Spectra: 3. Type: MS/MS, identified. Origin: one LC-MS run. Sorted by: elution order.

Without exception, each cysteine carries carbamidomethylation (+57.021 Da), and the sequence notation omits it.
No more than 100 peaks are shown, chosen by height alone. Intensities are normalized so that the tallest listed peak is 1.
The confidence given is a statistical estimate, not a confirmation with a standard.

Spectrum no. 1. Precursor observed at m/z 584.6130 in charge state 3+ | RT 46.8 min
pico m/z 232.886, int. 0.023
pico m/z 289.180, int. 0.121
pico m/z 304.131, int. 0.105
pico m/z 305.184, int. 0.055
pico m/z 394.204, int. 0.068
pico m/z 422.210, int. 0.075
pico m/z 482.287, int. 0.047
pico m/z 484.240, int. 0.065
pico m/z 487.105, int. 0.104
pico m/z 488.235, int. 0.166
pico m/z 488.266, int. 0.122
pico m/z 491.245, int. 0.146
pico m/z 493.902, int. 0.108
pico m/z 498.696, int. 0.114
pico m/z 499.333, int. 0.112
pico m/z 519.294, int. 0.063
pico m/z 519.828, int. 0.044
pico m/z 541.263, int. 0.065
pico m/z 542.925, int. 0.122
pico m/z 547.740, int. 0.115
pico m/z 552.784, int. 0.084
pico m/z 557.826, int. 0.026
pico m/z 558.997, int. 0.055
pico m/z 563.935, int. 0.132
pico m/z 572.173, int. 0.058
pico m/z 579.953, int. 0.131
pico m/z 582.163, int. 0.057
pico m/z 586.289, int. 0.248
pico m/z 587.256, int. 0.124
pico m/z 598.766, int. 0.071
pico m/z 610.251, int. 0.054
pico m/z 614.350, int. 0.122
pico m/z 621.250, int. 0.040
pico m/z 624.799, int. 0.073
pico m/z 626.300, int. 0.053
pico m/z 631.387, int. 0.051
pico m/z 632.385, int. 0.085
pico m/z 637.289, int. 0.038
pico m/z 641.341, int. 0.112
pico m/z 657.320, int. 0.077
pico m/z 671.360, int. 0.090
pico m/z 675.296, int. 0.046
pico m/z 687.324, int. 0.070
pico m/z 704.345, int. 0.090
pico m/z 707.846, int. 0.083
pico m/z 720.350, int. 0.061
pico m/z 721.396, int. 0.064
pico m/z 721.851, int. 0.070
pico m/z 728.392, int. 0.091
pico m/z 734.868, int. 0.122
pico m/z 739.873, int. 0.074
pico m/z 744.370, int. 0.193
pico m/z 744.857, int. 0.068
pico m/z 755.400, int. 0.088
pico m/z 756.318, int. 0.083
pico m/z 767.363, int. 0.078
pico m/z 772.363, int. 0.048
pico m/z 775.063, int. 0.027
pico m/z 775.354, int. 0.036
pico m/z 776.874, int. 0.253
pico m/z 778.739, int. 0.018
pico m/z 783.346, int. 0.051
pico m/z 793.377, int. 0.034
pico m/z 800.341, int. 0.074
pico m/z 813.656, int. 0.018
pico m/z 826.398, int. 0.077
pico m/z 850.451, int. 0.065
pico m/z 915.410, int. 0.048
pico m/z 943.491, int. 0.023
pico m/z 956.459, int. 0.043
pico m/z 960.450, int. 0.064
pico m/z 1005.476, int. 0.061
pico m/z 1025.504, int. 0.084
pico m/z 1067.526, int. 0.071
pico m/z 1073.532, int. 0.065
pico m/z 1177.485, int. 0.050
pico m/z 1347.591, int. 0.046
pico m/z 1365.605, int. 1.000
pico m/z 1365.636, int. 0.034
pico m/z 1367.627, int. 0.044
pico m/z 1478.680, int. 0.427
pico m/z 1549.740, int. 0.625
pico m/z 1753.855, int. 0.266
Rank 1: TTAIDM[+15.9949]GDHYLVNGTK
Assignment confidence: 0.85
Modifications: oxidation on M6 | Formula: C74H118N20O27S | Observed mass: 1750.817 Da | Residues whose order the peaks leave open: D5-Y10, L11-N13, G14-K16
Marked peaks: {"1365.605": "y12", "1549.740": "y14", "1478.680": "y13", "614.350": "y6-NH3", "484.240": "b5-H2O", "305.184": "y3", "631.387": "y6", "1347.591": "y12-H2O"}

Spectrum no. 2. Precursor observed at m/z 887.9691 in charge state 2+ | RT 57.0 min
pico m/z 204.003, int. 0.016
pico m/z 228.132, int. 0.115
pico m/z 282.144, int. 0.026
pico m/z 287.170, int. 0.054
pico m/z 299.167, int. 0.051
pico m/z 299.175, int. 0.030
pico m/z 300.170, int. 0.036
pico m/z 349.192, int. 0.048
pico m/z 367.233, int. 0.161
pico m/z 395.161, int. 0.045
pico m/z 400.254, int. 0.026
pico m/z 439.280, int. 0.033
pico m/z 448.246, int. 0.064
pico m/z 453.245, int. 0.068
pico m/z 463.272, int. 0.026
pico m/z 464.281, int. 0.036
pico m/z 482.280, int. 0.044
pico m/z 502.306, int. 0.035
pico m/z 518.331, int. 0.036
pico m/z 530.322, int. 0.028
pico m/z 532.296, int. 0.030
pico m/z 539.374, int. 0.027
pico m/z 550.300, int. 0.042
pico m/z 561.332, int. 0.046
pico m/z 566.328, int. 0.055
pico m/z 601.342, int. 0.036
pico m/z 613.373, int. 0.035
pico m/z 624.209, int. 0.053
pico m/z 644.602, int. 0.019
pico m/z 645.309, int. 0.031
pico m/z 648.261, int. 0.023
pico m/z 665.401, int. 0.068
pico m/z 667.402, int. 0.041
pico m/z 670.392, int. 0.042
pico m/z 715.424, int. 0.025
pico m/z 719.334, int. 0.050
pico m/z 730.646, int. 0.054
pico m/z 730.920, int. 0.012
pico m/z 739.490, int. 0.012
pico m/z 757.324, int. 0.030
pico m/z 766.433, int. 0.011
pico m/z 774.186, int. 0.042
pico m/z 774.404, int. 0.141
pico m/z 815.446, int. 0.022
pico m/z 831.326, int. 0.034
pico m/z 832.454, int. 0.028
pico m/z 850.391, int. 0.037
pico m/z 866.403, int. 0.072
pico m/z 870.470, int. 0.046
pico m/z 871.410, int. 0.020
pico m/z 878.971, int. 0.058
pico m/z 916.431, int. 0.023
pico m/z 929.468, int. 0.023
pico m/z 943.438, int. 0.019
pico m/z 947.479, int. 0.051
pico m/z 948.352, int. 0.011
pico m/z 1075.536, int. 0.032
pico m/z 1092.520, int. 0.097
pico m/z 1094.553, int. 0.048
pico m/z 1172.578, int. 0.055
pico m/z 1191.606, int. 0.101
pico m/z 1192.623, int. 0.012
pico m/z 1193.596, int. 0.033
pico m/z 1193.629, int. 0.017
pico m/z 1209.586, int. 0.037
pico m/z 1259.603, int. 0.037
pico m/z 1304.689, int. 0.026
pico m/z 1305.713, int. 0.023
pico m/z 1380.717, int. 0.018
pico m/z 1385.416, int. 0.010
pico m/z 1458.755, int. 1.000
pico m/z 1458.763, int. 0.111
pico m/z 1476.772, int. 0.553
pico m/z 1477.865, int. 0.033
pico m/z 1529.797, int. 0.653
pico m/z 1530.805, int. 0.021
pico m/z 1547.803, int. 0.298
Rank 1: NIAPGLVYDGSGNVIGTK
Assignment confidence: 0.90
Modifications: none | Formula: C78H127N21O26 | Observed mass: 1773.924 Da | Residues whose order the peaks leave open: N1-I2, P4-G5, G10-K18
Marked peaks: {"1458.755": "y15-H2O", "1529.797": "y16-H2O", "1476.772": "y15", "1547.803": "y16", "367.233": "internal PGLV", "774.404": "y16 2+", "228.132": "b2", "1191.606": "y12-H2O", "1092.520": "y11-H2O", "453.245": "b5", "665.401": "b7", "878.971": "parent-H2O 2+", "566.328": "b6", "287.170": "y3-H2O", "947.479": "y10", "670.392": "y7-H2O", "613.373": "y6-H2O", "299.175": "b3", "832.454": "y9", "282.144": "b3-NH3", "1304.689": "y13-H2O", "400.254": "y4-H2O", "929.468": "y10-H2O", "1530.805": "y16-H2O isotope"}

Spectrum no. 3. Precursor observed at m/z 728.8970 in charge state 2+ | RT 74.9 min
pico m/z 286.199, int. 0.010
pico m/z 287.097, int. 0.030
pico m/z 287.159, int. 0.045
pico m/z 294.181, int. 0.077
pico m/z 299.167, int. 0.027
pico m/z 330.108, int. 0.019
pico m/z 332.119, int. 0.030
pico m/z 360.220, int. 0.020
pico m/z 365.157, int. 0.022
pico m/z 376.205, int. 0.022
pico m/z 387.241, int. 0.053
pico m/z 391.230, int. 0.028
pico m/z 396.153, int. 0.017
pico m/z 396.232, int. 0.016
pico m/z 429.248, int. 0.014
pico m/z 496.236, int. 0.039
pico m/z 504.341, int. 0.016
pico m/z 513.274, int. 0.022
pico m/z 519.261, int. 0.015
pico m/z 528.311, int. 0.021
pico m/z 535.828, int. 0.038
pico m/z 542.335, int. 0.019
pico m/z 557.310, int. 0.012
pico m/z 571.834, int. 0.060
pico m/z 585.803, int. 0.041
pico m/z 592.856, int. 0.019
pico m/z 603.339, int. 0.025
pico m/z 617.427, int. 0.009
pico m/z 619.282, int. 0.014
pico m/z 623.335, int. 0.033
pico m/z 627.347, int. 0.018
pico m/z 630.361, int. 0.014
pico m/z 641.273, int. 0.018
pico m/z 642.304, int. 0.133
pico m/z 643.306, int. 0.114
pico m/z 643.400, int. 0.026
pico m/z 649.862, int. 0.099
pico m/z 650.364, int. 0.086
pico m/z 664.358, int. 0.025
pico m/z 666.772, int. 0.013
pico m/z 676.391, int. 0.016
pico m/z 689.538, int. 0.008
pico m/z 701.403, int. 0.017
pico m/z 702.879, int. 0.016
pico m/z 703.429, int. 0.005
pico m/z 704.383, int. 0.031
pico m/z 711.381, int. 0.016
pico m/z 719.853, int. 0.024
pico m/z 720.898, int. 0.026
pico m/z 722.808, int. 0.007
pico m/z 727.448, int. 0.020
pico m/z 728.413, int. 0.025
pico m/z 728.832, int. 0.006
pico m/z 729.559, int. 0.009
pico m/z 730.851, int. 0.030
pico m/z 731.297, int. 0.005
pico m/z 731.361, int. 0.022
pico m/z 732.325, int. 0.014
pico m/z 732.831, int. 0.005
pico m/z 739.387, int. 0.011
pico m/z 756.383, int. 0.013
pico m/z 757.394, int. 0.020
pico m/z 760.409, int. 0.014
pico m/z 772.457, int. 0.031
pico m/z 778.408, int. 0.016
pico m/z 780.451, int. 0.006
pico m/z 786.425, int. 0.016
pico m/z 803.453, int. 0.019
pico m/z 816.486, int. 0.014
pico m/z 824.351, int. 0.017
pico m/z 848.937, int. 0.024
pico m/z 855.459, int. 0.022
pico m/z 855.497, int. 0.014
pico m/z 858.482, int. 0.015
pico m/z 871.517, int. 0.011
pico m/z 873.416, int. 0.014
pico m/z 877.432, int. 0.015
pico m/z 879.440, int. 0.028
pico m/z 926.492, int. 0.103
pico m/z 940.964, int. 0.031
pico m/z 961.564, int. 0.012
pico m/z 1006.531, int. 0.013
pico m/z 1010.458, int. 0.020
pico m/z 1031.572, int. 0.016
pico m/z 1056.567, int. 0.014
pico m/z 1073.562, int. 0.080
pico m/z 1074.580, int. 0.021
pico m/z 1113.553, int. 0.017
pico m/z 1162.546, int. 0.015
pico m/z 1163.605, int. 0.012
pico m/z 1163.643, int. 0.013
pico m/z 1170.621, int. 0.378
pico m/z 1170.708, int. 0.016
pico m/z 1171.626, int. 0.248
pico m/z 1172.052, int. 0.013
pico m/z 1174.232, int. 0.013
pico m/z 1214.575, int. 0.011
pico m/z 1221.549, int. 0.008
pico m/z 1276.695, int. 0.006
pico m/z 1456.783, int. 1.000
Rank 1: SAKPFAVLFSDFK
Assignment confidence: 0.99
Modifications: none | Formula: C71H105N15O18 | Observed mass: 1455.779 Da | Residues whose order the peaks leave open: S1-A2, L8-F9, S10-D11, F12-K13
Marked peaks: {"1456.783": "parent", "1170.621": "y10", "1171.626": "y10 isotope", "926.492": "y8", "649.862": "y11 2+", "650.364": "y11 2+ isotope", "1073.562": "y9", "294.181": "y2", "585.803": "y10 2+", "496.236": "y4", "855.459": "y7", "513.274": "b5-H2O", "701.403": "b7", "1031.572": "b10-NH3", "756.383": "y6", "961.564": "b9", "1163.605": "b11"}

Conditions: Sample organism: Flavobacterium johnsoniae. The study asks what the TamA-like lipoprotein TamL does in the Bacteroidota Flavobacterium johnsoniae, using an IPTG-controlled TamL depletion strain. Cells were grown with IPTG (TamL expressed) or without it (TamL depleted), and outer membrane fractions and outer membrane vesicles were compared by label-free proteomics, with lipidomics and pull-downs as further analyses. Sample conditions: medium: CYE medium. Cleavage enzyme: trypsin. Instrument | timsTOF Pro.